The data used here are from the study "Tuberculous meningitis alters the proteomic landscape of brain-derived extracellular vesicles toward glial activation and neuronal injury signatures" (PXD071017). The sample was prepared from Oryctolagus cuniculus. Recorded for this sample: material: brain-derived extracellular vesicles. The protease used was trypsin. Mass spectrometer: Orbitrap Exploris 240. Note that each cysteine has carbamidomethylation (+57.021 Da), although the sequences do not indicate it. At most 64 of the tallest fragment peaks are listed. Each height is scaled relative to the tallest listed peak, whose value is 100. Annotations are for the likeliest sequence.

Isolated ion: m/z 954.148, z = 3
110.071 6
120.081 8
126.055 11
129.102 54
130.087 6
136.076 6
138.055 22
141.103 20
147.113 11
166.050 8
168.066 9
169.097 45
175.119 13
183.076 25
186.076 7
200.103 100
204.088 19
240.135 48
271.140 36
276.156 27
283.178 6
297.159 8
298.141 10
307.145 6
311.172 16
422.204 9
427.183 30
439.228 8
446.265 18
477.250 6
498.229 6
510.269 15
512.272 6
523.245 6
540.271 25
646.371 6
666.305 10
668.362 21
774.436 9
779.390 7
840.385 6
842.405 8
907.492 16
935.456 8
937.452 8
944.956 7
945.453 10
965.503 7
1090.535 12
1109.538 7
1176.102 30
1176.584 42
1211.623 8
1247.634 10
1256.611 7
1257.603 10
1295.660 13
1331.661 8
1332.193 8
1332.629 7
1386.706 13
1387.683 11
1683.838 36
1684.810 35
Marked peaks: 276.156 -> y2+ | 446.265 -> y4+ | 646.371 -> y6+ | 774.436 -> y7+ | 1090.535 -> y10+ | 1386.706 -> y14+ | 1683.838 -> y17+ | 842.405 -> y17++ | 1176.102 -> y23++ | 1211.623 -> y24++ | 1295.660 -> y26++ | 200.103 -> b2+ | 271.140 -> b3+ | 439.228 -> b5+ | 510.269 -> b6+ | 183.076 -> b2-NH3+ | 422.204 -> b5-NH3+ | 240.135 -> int(APA) | 297.159 -> int(QAP) | 298.141 -> int(PAE) | 311.172 -> int(APAA) | 427.183 -> int(PAEE) | 540.271 -> int(PAEEL) | 668.362 -> int(PAEELK)
Best candidate: AQAPAAPAEELKPAEGPAANSDQTVAVKE (confidence 90%)
Modifications: none | Bond coverage: 11 of 28 | Source protein: Brain abundant membrane attached signal protein 1 (BASP1, A0A5F9CFU9)